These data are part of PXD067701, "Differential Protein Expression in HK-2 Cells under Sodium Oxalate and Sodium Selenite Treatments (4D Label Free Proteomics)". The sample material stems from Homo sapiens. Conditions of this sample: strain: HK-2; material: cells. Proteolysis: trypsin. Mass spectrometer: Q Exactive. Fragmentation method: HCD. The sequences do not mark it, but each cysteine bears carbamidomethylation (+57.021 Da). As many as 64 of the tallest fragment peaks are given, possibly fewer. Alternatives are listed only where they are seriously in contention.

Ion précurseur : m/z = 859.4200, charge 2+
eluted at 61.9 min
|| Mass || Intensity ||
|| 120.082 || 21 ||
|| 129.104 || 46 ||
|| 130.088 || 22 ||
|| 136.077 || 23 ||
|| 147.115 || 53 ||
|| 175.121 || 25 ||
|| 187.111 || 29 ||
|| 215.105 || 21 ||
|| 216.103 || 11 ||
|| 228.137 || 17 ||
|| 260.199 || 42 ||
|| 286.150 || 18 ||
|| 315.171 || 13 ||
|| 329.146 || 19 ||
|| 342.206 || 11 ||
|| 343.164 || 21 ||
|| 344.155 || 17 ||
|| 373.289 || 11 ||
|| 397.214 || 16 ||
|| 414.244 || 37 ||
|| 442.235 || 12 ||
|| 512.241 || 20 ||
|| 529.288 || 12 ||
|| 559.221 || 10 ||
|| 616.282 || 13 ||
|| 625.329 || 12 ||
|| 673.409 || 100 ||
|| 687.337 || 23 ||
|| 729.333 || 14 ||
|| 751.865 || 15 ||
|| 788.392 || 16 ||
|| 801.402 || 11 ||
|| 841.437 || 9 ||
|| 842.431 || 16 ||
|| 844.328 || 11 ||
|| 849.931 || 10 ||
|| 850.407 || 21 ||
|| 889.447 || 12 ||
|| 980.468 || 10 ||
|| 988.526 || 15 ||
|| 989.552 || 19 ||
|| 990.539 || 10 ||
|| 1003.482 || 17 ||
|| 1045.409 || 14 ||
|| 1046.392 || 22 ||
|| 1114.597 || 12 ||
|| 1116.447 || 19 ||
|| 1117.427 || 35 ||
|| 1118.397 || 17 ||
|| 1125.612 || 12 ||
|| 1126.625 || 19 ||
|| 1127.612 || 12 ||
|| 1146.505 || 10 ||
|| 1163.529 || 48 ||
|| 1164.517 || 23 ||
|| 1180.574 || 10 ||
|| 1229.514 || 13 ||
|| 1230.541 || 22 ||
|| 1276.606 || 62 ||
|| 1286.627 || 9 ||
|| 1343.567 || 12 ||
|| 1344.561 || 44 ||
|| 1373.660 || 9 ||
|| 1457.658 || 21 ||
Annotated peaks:
129.104  a2
130.088  y1-NH3
136.077  imm(Y)
147.115  y1
329.146  b4
343.164  GDGI internal
397.214  y3
414.244  a5
442.235  b5
512.241  y4
625.329  y5
788.392  y6
850.407  prec-H2O++
889.447  y7
1003.482  y8
1163.529  y9
1276.606  y10
Best match: VGDGILCNTYIDSYK [high]
Chemical formula: C75H116N18O26S
Theoretical neutral mass: 1716.8029 Da
Mass error: +13.1 ppm
Share of listed intensity explained: 34%
Cleavages seen: 10 of 14
From protein: Programmed cell death protein 4 (PDCD4, Q53EL6)
Observed mass: 1716.825 Da